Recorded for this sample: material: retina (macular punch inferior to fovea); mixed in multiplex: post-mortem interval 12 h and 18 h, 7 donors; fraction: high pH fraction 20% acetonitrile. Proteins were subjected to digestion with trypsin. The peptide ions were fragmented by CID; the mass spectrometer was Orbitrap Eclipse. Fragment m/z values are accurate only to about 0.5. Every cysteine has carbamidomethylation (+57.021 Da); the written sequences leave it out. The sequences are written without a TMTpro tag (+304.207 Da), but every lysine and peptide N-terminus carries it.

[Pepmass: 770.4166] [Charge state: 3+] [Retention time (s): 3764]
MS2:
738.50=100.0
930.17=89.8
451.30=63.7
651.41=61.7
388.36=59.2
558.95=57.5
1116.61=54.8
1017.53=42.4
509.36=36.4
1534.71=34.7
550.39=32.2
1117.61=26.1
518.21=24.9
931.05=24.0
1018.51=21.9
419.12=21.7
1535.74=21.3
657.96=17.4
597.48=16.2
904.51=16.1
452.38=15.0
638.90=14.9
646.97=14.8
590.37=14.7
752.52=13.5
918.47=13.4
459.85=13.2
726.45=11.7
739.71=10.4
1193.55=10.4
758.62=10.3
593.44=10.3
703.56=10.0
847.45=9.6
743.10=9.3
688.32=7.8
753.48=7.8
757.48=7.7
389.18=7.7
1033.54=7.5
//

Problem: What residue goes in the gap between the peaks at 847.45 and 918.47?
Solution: The step is 71.02; alanine (A) has residue mass 71.04 and matches it.

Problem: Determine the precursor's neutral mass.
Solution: 2308.228 Da, the result of (m/z minus 1.00728) times 3.

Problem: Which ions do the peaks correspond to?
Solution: y4^2 at 388.36, y1 at 451.30, y1 isotope at 452.38, b6^2 at 459.85, b7^2 at 509.36, y2 at 550.39, b8^2 at 558.95, y7^2 at 597.48, b9^2 at 638.90, y8^2 at 646.97, y9-17^2 at 688.32, b10^2 at 703.56, y4-18 at 757.48, b5 at 847.45, y5 at 904.51, b6 at 918.47, b14^2 at 930.17, b7 at 1017.53, b7 isotope at 1018.51, y6 at 1033.54, b8 at 1116.61, b8 isotope at 1117.61, y7 at 1193.55, b11 at 1534.71, b11 isotope at 1535.74

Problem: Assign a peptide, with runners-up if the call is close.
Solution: GENLEAVVCEEPQVK [almost certain, 99%]

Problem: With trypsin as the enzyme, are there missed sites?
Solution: Zero.

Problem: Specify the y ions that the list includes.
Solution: y1, y2, y4, y5, y6, y7 and y8.

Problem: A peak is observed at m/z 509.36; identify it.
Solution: It is b7^2 at m/z 509.36: the first 7 residues (GENLEAV), charge 2+.